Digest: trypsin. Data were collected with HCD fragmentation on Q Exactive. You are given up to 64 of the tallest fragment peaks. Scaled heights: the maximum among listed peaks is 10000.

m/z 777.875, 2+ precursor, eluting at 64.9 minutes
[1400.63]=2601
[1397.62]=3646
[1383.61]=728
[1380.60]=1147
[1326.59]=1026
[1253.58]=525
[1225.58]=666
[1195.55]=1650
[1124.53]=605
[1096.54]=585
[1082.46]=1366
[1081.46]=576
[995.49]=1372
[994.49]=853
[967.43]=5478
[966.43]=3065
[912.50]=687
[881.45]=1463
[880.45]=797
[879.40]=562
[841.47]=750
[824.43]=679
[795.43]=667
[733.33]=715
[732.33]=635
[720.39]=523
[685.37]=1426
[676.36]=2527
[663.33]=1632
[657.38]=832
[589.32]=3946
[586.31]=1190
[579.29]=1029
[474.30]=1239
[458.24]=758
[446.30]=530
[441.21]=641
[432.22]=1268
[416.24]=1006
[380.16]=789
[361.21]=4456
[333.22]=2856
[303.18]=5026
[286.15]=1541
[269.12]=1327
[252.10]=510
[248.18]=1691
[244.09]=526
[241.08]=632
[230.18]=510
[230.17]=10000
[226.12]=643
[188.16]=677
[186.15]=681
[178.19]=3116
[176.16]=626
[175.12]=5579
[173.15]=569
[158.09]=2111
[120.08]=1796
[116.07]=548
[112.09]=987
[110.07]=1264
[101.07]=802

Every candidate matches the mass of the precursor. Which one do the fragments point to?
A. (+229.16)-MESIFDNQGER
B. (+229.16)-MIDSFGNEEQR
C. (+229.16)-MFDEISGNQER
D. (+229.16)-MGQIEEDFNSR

(+229.16)-MIDSFGNEEQR, candidate B. The matched b and y ions number 2 for A, 13 for B, 3 for C and 2 for D.

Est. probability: 99%
Ions assigned:
101.07 → Imm-Q
112.09 → Imm-R-NH3
120.08 → Imm-F
158.09 → y1-NH3
175.12 → y1
230.17 → tag ion
286.15 → y2-NH3
303.18 → y2
333.22 → a1
361.21 → b1
432.22 → y3
446.30 → a2
474.30 → b2
589.32 → b3
676.36 → b4
732.33 → y6
879.40 → y7
880.45 → b6
966.43 → y8
994.49 → b7
1081.46 → y9